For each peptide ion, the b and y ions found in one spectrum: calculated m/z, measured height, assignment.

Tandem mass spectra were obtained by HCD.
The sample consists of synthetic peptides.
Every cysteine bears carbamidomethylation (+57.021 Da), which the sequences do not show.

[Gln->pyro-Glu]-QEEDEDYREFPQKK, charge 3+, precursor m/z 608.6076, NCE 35
147.11 390 y1+
241.08 999 b2+
250.66 100 y4++
275.21 460 y2+
324.20 50 y5++
370.12 100 b3+
403.27 70 y3+
466.77 120 y7++
485.15 70 b4+
500.32 669 y4+
548.30 979 y8++
605.81 470 y9++
647.39 100 y5+
670.34 450 y10++
727.85 719 y11++
776.43 40 y6+
792.37 360 y12++
1048.39 70 b8+
1095.59 10 y8+
1177.43 70 b9+
1324.50 10 b10+

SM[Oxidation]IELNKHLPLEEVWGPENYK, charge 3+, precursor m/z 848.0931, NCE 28
147.11 180 y1+
235.07 629 b2+
310.18 60 y2+
348.16 160 b3+
424.22 130 y3+
477.20 100 b4+
485.24 210 b8++
541.79 170 b9++
646.86 60 b11++
650.31 330 y5+
707.34 839 y6+
711.38 120 b12++
730.86 380 y12++
775.90 330 b13++
787.40 70 y13++
825.43 200 b14++
893.42 999 y7+
918.47 70 b15++
992.48 190 y8+
1033.54 80 y17++
1082.57 400 b9+
1098.06 230 y18++
1121.53 170 y9+
1154.60 220 y19++
1250.57 210 y10+
1363.65 80 y11+
1460.71 420 y12+

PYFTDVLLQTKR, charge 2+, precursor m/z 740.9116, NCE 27
175.12 260 y1+
261.12 999 b2+
303.21 60 y2+
404.26 170 y3+
408.19 370 b3+
486.80 10 y8++
509.24 130 b4+
532.32 290 y4+
537.32 70 y9++
610.85 639 y10++
624.27 400 b5+
645.40 460 y5+
692.39 410 y11++
723.33 170 b6+
758.49 619 y6+
836.42 140 b7+
857.56 410 y7+
949.50 60 b8+
972.58 400 y8+
1073.63 679 y9+
1077.56 40 b9+
1178.61 20 b10+
1220.70 839 y10+
1306.70 40 b11+
1383.76 150 y11+

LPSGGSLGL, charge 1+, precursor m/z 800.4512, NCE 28
211.14 80 b2+
298.18 20 b3+
302.21 30 y3+
355.20 50 b4+
389.24 20 y4+
412.22 90 b5+
446.26 10 y5+
499.25 290 b6+
503.28 40 y6+
590.31 60 y7+
612.34 380 b7+
669.36 260 b8+
687.37 999 y8+

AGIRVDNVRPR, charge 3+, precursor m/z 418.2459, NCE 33
129.07 80 b2+
136.59 20 y2++
175.12 220 y1+
199.63 10 b4++
264.17 70 y4++
272.17 380 y2+
321.20 999 y5++
363.70 10 b7++
378.71 80 y6++
398.25 80 b4+
413.23 50 b8++
428.24 340 y7++
491.28 90 b9++
527.34 20 y4+
539.81 50 b10++
591.35 30 y10++
612.35 500 b6+
641.38 20 y5+
726.39 200 b7+
756.41 20 y6+
825.46 30 b8+

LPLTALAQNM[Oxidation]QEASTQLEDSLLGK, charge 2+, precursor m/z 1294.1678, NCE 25
204.13 333 y2+
317.22 666 y3+
496.31 666 b5+
517.33 666 y5+
609.40 999 b6+
632.36 333 y6+
680.43 666 b7+
761.40 333 y7+
808.49 666 b8+
874.49 666 y8+
922.54 333 b9+
1002.55 333 y9+
1103.59 333 y10+
1190.63 666 y11+
1197.63 333 b11+
1261.66 666 y12+
1326.67 333 b12+
1397.71 333 b13+

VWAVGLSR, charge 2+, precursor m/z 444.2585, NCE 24
175.12 20 y1+
262.15 10 y2+
286.15 320 b2+
357.19 130 b3+
375.24 10 y3+
394.72 60 y7++
432.26 220 y4+
456.26 10 b4+
531.32 220 y5+
602.36 999 y6+
788.44 120 y7+

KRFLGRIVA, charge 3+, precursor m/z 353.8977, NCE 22
189.12 111 y2+
273.18 74 b4++
379.74 74 b6++
436.28 148 b7++
458.31 92 y4+
466.30 500 y8++
485.82 537 b8++
515.33 999 y5+
628.41 74 y6+
775.48 74 y7+

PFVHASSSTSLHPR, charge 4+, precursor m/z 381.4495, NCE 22
175.12 111 y1+
205.12 222 y3++
241.13 500 b4++
245.13 111 b2+
272.17 999 y2+
276.65 166 b5++
305.18 55 y5++
320.17 166 b6++
355.70 111 y6++
393.87 444 y11+++
399.22 166 y7++
409.23 500 y3+
417.88 166 b12+++
426.89 333 y12+++
442.73 444 y8++
475.91 833 y13+++
481.26 278 b4+
486.25 500 y9++
501.24 55 b10++
521.77 222 y10++
522.31 111 y4+
590.30 111 y11++
609.35 222 y5+
710.39 111 y6+
797.43 55 y7+
1001.47 55 b10+

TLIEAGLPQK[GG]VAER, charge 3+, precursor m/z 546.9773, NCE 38
175.12 160 y1+
215.14 609 b2+
304.16 50 y2+
328.22 30 b3+
358.71 10 y5++
375.20 190 y3+
422.74 20 y6++
471.26 959 y7++
474.27 250 y4+
527.80 30 y8++
528.30 20 b5+
585.32 20 b6+
591.83 10 y10++
716.40 210 y5+
844.46 140 y6+
923.52 10 b9+
941.52 999 y7+
1054.60 30 y8+
1111.62 80 y9+
1182.66 90 y10+
1311.70 20 y11+

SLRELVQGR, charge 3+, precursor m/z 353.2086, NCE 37
175.12 549 y1+
179.12 20 b3++
201.12 70 b2+
232.14 470 y2+
243.64 30 b4++
286.68 130 y5++
300.18 10 b5++
357.22 400 b3+
360.20 999 y3+
429.25 100 y7++
459.27 340 y4+
485.79 60 y8++
486.27 889 b4+
572.35 220 y5+
599.35 450 b5+
698.42 40 b6+
701.39 40 y6+

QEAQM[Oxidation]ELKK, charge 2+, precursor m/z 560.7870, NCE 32
147.11 999 y1+
258.11 350 b2+
275.21 619 y2+
329.15 280 b3+
388.29 260 y3+
396.72 130 y6++
432.24 410 y7++
457.20 100 b4+
496.76 559 y8++
517.33 130 y4+
664.37 420 y5+
792.43 300 y6+
863.47 949 y7+
992.51 180 y8+

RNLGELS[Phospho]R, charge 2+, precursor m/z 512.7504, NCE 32
175.12 390 y1+
271.15 120 b2+
384.24 150 b3+
441.26 170 b4+
570.30 999 b5+
683.38 160 b6+